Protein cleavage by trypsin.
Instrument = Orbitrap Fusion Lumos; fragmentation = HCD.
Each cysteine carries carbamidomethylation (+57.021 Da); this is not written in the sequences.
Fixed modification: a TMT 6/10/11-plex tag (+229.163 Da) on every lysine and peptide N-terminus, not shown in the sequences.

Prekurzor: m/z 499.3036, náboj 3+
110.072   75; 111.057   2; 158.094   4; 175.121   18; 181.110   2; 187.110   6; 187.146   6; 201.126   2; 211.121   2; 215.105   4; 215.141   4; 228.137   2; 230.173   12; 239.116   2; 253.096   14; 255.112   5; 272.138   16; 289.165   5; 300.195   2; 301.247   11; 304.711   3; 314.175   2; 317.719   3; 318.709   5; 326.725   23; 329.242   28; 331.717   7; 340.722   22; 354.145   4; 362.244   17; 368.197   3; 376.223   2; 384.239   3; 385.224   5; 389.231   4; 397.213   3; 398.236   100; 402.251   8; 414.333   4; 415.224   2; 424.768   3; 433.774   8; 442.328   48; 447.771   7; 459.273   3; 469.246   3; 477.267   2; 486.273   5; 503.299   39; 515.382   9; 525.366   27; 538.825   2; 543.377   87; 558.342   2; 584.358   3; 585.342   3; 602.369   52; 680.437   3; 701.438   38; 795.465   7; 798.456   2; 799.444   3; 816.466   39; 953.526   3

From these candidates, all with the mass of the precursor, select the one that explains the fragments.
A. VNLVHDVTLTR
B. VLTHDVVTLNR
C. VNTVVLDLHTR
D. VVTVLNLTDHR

(B)
b and y ions matched in the spectrum: 2 for A, 17 for B, 2 for C and 2 for D.

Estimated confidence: confident
Fragment annotation:
- 398.236: b(5)^2
- 543.377: b(3)
- 110.072: immonium H
- 602.369: y(5)
- 442.328: b(2)
- 503.299: y(4)
- 816.466: y(7)
- 701.438: y(6)
- 329.242: b(1)
- 525.366: b(3)-H2O
- 340.722: b(4)^2
- 175.121: y(1)
- 272.138: y(2)-NH3
- 253.096: int. HD
- 230.173: intact tag
- 301.247: a(1)
- 515.382: a(3)
- 402.251: y(3)
- 447.771: b(6)^2
- 795.465: b(5)
- 331.717: b(4)-H2O^2
- 187.110: int. DV-CO
- 187.146: int. LT-CO
- 385.224: y(3)-NH3
- 486.273: y(4)-NH3
- 289.165: y(2)
- 389.231: b(5)-H2O^2
- 215.105: int. DV
- 158.094: y(1)-NH3
- 414.333: a(2)
- 215.141: int. LT
- 354.145: int. THD
- 384.239: y(3)-H2O
- 585.342: y(5)-NH3
- 953.526: y(8)
- 584.358: y(5)-H2O
- 680.437: b(4)
- 799.444: y(7)-NH3
- 201.126: int. VT
- 477.267: y(8)^2
- 538.825: b(8)-H2O^2
- 415.224: int. DVVT
- 228.137: int. LN
- 211.121: int. TH-CO
- 798.456: y(7)-H2O
- 300.195: int. VVT
- 239.116: int. TH
- 314.175: int. DVV